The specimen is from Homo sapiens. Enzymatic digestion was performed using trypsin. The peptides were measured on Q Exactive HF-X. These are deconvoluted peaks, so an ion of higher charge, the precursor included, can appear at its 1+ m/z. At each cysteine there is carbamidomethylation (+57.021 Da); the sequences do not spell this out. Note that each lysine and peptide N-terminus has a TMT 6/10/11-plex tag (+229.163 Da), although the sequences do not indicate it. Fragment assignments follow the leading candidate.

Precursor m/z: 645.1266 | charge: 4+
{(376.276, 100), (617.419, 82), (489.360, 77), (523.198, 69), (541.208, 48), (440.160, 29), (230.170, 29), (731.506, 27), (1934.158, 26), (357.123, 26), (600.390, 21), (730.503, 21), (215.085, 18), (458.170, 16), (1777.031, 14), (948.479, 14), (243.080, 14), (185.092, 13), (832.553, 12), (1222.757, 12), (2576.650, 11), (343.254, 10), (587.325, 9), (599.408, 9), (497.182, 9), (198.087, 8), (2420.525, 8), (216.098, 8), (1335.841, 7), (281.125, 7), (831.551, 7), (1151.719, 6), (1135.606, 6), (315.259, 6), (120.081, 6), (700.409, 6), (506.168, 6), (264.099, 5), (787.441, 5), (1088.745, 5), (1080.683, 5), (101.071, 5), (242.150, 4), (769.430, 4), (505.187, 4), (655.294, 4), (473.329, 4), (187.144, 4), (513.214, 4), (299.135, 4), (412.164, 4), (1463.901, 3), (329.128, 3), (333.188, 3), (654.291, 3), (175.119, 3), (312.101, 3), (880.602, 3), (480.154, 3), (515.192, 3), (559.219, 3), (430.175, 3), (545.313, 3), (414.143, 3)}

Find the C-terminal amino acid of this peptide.
The residue is lysine (K).

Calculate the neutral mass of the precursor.
The neutral mass is 2576.477 Da, from (m/z − 1.00728) × 4.

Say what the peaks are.
mz,ion
376.276,y1+
880.602,y3+
1080.683,y5+
1151.719,y6+
1222.757,y7+
1335.841,y8+
1463.901,y9+
343.254,b1+
587.325,b3+
700.409,b4+
787.441,b5+
769.430,b5-H2O+
315.259,a1+
101.071,immonium Q
120.081,immonium F
230.170,intact tag

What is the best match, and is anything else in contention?
#1 IEDLSQQAQLAAAEKFK (confident, 99%)